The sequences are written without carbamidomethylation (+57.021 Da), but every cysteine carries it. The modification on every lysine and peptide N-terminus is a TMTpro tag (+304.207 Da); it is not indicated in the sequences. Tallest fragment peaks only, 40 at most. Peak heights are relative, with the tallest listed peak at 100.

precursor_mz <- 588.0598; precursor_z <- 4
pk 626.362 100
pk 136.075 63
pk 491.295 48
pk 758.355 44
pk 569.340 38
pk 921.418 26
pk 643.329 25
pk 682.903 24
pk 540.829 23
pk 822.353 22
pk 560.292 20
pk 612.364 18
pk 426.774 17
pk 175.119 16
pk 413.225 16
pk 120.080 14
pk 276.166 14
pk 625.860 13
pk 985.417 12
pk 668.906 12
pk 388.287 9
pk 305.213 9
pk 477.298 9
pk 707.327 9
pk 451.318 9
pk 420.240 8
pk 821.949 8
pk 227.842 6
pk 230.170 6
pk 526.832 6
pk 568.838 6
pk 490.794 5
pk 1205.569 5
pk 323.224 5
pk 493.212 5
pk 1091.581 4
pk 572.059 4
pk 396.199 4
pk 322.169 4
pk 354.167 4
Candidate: DKEVGNLYDM[Oxidation]FHTR (confidence 0.99)
Mods: oxidation on M10; Molecular formula: C91[13C]14H163N23[15N]4O31S; Monoisotopic mass: 2348.2080 Da; Precursor mass error: +0.9 ppm; Bonds covered: 13 of 13; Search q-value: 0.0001; Protein's organism: Homo sapiens
Assigned peaks:
- 626.362: b6++
- 136.075: immonium Y
- 491.295: b3++
- 758.355: y6-CH4SO
- 569.340: b5++
- 921.418: y7-CH4SO
- 643.329: y5-CH4SO
- 682.903: b7++
- 540.829: b4++
- 822.353: y6
- 560.292: y4
- 426.774: b2++
- 175.119: y1
- 413.225: y3
- 120.080: immonium F
- 276.166: y2
- 985.417: y7
- 305.213: intact tag
- 707.327: y5
- 420.240: b1
- 821.949: b9++
- 1205.569: y10-CH4SO
- 493.212: y7++
- 572.059: precursor-CH4SO++++
- 396.199: y3-NH3
- 322.169: y5-CH4SO++
- 354.167: y5++

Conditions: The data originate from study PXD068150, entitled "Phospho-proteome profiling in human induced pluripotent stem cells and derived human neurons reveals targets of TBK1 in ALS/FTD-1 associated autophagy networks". Species sampled: Homo sapiens. Conditions of this sample: method: TMTpro 18-plex, Orbitrap HCD MS2. Protein cleavage by trypsin. How were the ions fragmented? By HCD.